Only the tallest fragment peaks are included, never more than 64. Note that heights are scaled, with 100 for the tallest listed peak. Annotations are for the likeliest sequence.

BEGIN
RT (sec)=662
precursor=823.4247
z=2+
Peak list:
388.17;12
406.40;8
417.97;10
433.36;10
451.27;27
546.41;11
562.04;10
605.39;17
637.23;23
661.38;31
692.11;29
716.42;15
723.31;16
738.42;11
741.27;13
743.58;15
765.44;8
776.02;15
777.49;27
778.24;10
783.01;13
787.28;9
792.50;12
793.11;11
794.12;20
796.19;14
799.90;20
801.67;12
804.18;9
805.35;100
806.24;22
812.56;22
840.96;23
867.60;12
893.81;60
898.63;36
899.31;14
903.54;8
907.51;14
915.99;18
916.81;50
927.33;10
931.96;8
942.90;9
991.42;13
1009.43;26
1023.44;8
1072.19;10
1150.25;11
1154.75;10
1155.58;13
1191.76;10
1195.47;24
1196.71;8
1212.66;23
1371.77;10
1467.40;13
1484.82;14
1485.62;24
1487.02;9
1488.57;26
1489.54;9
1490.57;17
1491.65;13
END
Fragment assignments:
  406.40 a1
  451.27 y1
  637.23 y3
  692.11 b3
  867.60 y5
  991.42 b6-H2O
  1009.43 b6
  1195.47 b8
  1212.66 y8
Candidate peptides:
1) [TMTpro]-EEESTEGEK[TMTpro] [90%]
Modified residues: a TMTpro tag on the N-terminus and a TMTpro tag on K9
Calculated monoisotopic mass: 1644.8340 Da
Error: +0.5 ppm
Matched intensity: 16%
Backbone bonds with an ion: 5 of 8
Stretches of unproven order: T5-E6, G7-E8

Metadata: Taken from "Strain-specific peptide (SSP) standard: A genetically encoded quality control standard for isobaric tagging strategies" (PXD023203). The sample was taken from Mus musculus. Sample conditions: material: liver; mixed channels: liver from 8 mouse strains (129S1/SvImJ, A/J, C57BL/6J, CAST/EiJ, NOD/ShiLtJ, NZO/HlLtJ, PWK/PhJ, WSB/EiJ). Peptides were produced with trypsin as the protease. The peptide ions were fragmented by CID; the mass spectrometer was Orbitrap Eclipse. Low-resolution MS/MS; allow 0.5 m/z on fragment masses.